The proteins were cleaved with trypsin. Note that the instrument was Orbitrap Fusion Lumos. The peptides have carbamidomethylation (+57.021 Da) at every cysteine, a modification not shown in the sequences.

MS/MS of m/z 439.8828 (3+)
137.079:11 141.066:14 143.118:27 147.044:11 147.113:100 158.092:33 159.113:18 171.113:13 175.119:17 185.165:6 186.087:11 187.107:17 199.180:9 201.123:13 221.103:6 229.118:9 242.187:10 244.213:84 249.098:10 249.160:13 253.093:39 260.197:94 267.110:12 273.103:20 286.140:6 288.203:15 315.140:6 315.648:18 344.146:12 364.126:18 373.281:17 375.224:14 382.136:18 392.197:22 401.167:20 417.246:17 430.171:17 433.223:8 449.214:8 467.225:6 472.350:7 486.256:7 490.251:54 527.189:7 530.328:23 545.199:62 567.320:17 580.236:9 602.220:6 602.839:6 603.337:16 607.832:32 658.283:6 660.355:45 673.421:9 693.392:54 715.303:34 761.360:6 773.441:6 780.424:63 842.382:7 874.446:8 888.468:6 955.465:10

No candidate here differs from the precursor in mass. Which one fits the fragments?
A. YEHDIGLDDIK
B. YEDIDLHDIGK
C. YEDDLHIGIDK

A
Matches (b and y ions) = 13 for A, 2 for B and 2 for C.

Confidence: 0.99
Fragment ions: 147.113 is y1 | 260.197 is y2 | 545.199 is b4 | 490.251 is y4 | 660.355 is y6 | 715.303 is b6 | 401.167 is internal GLDD | 273.103 is b4^2+ | 364.126 is internal EHD-H2O | 382.136 is internal EHD | 430.171 is b3 | 603.337 is y5 | 375.224 is y3 | 344.146 is internal LDD | 242.187 is y2-H2O | 527.189 is b4-H2O | 773.441 is y7 | 888.468 is y8 | 658.283 is b5 | 286.140 is internal DIG